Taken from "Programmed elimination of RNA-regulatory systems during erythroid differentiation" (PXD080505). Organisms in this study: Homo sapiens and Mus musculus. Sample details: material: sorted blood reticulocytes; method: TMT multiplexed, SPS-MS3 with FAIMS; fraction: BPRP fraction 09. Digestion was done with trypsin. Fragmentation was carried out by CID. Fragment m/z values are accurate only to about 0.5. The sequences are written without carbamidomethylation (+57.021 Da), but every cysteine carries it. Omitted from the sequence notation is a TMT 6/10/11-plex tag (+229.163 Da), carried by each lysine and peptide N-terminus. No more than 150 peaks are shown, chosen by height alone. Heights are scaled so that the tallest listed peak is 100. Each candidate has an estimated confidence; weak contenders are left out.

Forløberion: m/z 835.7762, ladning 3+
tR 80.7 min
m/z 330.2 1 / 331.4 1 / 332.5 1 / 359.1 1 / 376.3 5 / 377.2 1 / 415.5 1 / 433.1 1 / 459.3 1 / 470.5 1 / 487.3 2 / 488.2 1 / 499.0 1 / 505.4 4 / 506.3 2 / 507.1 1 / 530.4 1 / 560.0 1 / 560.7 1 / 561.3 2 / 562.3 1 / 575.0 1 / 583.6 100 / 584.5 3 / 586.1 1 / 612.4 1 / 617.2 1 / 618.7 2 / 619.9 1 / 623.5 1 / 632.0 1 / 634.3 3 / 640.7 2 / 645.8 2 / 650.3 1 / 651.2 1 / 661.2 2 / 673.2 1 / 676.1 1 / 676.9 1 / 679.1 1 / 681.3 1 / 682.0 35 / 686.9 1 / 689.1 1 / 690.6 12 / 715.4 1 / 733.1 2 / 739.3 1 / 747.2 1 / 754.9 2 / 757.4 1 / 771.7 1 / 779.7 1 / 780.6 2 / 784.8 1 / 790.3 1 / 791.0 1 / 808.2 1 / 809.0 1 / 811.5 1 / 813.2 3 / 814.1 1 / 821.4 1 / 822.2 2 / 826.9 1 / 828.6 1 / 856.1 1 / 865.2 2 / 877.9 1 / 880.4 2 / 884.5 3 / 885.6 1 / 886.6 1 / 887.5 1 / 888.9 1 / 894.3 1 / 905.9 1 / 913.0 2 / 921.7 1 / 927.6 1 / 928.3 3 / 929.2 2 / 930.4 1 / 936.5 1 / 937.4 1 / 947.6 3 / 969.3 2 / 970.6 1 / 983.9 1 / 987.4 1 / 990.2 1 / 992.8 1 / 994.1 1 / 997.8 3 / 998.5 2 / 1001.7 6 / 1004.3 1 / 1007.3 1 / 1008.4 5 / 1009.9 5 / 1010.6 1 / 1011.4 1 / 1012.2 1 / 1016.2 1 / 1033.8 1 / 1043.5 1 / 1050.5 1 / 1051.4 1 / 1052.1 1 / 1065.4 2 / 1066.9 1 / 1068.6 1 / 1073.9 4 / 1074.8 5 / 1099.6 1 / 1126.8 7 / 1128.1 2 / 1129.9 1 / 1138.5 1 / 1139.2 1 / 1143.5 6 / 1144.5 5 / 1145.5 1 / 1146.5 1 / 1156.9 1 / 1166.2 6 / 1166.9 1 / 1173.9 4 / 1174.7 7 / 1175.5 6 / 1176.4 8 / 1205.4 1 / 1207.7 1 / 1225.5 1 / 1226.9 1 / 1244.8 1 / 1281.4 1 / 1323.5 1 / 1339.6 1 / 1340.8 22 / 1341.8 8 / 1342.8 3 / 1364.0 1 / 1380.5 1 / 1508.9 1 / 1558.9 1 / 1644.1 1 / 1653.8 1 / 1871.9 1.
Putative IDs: no confident match
Neutral mass: 2504.307 Da